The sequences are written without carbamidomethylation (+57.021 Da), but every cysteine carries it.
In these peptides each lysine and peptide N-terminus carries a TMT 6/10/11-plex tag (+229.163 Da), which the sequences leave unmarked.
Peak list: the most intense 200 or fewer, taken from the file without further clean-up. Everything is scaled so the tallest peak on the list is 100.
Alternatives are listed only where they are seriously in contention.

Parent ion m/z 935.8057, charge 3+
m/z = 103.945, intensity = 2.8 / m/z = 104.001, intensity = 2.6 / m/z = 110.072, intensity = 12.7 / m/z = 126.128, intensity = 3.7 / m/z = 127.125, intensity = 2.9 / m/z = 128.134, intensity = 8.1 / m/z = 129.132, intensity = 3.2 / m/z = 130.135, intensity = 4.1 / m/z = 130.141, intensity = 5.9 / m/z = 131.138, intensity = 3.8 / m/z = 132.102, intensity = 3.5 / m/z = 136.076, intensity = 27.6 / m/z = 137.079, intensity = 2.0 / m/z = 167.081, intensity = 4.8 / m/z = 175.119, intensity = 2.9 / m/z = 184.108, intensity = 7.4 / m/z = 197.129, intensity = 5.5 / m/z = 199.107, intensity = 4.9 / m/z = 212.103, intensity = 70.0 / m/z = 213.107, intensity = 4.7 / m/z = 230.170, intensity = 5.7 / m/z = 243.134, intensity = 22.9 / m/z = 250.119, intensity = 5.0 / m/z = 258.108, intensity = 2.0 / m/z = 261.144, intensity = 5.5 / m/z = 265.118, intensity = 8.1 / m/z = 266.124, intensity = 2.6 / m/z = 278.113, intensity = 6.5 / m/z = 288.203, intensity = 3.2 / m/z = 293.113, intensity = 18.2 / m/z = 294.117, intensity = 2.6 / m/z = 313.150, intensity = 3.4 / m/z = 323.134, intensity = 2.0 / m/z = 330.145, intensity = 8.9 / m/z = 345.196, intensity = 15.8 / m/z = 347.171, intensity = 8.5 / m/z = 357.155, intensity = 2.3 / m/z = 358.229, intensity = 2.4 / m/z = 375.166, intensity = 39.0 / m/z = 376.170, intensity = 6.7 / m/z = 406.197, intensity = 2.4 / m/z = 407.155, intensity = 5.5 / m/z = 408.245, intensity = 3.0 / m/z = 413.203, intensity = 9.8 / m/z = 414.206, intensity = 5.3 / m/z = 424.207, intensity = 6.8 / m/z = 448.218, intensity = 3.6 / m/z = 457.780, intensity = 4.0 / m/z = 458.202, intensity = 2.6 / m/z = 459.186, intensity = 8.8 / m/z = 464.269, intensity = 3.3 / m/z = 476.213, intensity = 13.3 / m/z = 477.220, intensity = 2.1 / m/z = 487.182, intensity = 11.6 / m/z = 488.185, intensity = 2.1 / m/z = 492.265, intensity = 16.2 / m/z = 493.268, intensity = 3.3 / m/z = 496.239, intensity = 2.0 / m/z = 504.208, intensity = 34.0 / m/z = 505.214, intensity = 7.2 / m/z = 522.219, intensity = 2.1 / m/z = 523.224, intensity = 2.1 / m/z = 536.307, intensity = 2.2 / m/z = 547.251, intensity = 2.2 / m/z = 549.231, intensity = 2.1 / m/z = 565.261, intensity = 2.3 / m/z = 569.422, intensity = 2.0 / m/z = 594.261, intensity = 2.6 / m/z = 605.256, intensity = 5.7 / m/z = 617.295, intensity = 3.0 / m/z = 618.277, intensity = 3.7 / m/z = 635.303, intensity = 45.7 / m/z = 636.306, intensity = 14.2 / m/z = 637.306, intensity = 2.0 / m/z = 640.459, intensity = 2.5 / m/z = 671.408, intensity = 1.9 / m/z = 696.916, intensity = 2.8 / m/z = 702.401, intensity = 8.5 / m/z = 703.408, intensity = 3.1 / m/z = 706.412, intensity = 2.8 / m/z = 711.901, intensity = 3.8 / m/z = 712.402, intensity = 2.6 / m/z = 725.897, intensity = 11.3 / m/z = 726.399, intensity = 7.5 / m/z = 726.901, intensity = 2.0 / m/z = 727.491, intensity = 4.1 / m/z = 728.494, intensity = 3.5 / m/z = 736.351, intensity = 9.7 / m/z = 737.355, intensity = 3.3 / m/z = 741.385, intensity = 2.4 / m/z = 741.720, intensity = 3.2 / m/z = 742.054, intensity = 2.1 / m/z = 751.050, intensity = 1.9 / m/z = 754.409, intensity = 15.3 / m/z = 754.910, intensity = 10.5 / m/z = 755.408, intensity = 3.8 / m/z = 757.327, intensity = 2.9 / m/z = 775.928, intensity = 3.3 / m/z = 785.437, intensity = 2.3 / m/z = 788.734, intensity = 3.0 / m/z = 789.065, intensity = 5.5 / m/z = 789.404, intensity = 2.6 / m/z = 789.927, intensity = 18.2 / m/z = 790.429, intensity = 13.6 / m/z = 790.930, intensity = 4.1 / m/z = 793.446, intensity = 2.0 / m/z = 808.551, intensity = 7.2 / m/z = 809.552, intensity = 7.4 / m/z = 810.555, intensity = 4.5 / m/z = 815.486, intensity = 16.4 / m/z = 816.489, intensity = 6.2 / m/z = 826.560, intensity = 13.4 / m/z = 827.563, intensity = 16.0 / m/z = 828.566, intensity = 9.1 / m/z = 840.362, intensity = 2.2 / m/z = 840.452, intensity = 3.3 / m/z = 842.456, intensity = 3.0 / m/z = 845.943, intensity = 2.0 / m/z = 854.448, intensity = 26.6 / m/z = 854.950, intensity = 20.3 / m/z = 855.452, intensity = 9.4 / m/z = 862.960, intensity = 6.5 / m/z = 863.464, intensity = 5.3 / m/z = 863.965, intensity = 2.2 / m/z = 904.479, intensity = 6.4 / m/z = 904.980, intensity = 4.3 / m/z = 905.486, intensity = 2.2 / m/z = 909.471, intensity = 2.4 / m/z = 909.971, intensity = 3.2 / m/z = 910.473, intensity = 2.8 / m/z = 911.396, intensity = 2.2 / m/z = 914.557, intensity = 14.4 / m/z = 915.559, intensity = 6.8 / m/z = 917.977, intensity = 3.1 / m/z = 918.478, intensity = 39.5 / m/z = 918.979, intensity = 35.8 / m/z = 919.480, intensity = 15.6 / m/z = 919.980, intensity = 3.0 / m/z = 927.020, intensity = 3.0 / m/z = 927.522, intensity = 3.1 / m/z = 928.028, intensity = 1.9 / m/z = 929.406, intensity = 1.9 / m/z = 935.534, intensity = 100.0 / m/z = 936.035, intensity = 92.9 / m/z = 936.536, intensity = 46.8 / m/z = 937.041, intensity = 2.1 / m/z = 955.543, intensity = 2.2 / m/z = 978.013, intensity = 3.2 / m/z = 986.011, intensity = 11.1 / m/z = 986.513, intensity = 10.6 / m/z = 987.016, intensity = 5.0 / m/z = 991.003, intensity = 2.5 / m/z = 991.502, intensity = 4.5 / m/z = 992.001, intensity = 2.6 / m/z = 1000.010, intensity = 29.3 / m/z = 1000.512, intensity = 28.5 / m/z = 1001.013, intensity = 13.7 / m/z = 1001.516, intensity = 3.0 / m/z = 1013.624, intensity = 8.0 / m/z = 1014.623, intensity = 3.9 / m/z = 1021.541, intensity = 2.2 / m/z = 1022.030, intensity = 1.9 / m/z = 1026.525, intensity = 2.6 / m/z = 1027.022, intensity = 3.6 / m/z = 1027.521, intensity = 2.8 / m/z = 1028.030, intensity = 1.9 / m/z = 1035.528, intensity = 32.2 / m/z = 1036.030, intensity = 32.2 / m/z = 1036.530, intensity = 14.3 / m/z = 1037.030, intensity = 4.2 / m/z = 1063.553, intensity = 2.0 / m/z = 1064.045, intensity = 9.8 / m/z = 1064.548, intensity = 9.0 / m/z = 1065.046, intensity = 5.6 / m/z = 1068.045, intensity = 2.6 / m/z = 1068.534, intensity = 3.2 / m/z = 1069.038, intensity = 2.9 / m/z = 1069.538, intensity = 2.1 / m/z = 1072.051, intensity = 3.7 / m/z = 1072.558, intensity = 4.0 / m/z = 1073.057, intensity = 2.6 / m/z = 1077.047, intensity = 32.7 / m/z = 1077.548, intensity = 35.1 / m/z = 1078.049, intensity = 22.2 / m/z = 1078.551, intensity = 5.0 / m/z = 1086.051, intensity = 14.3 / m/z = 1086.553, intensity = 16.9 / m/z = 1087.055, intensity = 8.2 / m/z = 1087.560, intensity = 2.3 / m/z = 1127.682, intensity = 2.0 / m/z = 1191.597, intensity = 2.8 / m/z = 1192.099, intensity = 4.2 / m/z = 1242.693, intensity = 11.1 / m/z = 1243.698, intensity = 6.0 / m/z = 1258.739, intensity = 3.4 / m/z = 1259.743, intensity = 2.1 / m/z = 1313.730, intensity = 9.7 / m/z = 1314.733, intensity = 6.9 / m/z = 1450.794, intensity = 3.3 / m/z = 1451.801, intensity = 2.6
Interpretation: DFPLLVVNDAHGAEQYATPNYEL (prob. 99%)
Formula: C125[13C]4H190N29[15N]O40 | Calculated monoisotopic mass: 2804.3860 Da | Matched intensity: 65% | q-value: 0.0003 | Protein: Fe-S-containing hydro-lyase (DQK91_21625, A0A6P1ZAK1) | Position in protein: 159-181 | Species: Oceanidesulfovibrio marinus | Observed mass: 2804.395 Da | Order not shown by the fragments: P3-L4, N8-D9, P19-N20
What each peak is:
110.072,immonium H
126.128,tag reporter
127.125,tag reporter
128.134,tag reporter
129.132,tag reporter
130.135,tag reporter
130.141,tag reporter
131.138,tag reporter
132.102,y1
136.076,immonium Y
137.079,immonium Y+i
184.108,int PN-CO
199.107,int TP
212.103,int PN
213.107,int PN+i
230.170,cleaved tag
243.134,y2-H2O
250.119,int NY-CO
258.108,int EQ
261.144,y2
265.118,int YE-CO
266.124,int AHG
278.113,int NY
293.113,int YE
294.117,int YE+i
313.150,int TPN
345.196,b1
375.166,int PNY
376.170,int PNY+i
406.197,y3-H2O
407.155,int NYE
424.207,y3
464.269,a2
476.213,int TPNY
477.220,int TPNY+i
492.265,b2
493.268,b2+i
504.208,int PNYE
505.214,int PNYE+i
617.295,y5-H2O
618.277,y5-NH3
635.303,y5
636.306,y5+i
637.306,y5+2i
702.401,b4
703.408,b4+i
725.897,b11²⁺
726.399,b11²⁺+i
726.901,b11²⁺+2i
736.351,y6
737.355,y6+i
754.409,b12²⁺
754.910,b12²⁺+i
755.408,b12²⁺+2i
789.927,b13²⁺
790.429,b13²⁺+i
790.930,b13²⁺+2i
815.486,b5
816.489,b5+i
845.943,b14-NH3²⁺
854.448,b14²⁺
854.950,b14²⁺+i
855.452,b14²⁺+2i
909.471,b15-H2O²⁺
909.971,b15-NH3²⁺
910.473,b15-NH3²⁺+i
914.557,b6
915.559,b6+i
918.478,b15²⁺
918.979,b15²⁺+i
919.480,b15²⁺+2i
919.980,b15²⁺+3i
991.003,b16-H2O²⁺
991.502,b16-NH3²⁺
992.001,b16-NH3²⁺+i
1000.010,b16²⁺
1000.512,b16²⁺+i
1001.013,b16²⁺+2i
1001.516,b16²⁺+3i
1013.624,b7
1014.623,b7+i
1026.525,b17-H2O²⁺
1027.022,b17-NH3²⁺
1027.521,b17-NH3²⁺+i
1028.030,b17-NH3²⁺+2i
1035.528,b17²⁺
1036.030,b17²⁺+i
1036.530,b17²⁺+2i
1037.030,b17²⁺+3i
1077.047,b18-H2O²⁺
1077.548,b18-H2O²⁺+i
1078.049,b18-H2O²⁺+2i
1078.551,b18-H2O²⁺+3i
1086.051,b18²⁺
1086.553,b18²⁺+i
1087.055,b18²⁺+2i
1087.560,b18²⁺+3i
1191.597,b20²⁺
1192.099,b20²⁺+i
1242.693,b9
1243.698,b9+i
1313.730,b10
1314.733,b10+i
1450.794,b11
1451.801,b11+i
Another precursor seems to contribute: VAGENAAIGDTATFPGVVLSGICK (3+, m/z 935.85): y2 536.307, y4 706.412, y5 793.446, b7 842.456, b8 955.543, y10 1258.739

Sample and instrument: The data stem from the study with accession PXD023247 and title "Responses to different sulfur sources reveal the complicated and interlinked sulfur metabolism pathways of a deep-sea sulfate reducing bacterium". This sample is of Oceanidesulfovibrio marinus origin. Cells lysed by sonication in 8 M urea; reduced, alkylated, trypsin digested; TMT labelled, pooled; high-pH reverse-phase fractionation; nanoLC-MS/MS on Q Exactive Plus, NSI positive mode, data-dependent acquisition. Sample conditions: run type: fraction series; strain: CS1; material: cells. Cleavage enzyme: trypsin. Fragment spectra were generated by HCD and measured on Q Exactive Plus.